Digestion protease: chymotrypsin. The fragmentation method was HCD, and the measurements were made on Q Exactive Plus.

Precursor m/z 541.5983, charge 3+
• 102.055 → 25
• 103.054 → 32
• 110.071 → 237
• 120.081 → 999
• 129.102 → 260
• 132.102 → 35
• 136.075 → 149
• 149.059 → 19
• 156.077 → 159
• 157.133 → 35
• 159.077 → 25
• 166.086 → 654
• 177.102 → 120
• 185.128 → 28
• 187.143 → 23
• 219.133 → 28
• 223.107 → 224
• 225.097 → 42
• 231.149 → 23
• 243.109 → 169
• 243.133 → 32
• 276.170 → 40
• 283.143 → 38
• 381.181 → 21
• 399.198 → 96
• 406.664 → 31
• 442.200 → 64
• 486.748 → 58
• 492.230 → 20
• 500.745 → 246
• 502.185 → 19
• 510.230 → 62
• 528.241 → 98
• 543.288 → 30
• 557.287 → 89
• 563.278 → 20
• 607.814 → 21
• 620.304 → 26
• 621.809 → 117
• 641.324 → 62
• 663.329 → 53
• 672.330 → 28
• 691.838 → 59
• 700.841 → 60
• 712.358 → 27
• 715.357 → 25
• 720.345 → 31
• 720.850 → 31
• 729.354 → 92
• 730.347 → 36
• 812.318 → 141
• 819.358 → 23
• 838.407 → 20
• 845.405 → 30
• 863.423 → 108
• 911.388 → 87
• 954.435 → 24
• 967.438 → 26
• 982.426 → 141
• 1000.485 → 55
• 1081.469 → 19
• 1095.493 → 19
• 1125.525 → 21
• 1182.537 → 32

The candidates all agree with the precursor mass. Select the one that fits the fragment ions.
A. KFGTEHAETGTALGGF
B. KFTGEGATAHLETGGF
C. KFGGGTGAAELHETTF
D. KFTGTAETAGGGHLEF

Candidate B, KFTGEGATAHLETGGF. Count of matched b and y ions: 7 for A, 13 for B, 3 for C and 3 for D.

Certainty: firm
Fragment ions: imm(E) 102.055, imm(H) 110.071, imm(F) 120.081, int(TG) 159.077, y1 166.086, y2 223.107, int(LE) 243.133, b2 276.170, b10-NH3^2 492.230, b10^2 500.745, b11^2 557.287, b5 563.278, b6 620.304, b12^2 621.809, b13-H2O^2 663.329, b13^2 672.330, b14-H2O^2 691.838, b14^2 700.841, b15-H2O^2 720.345, b15-H2O^2 M+1 720.850, b15^2 729.354, b9 863.423, b10 1000.485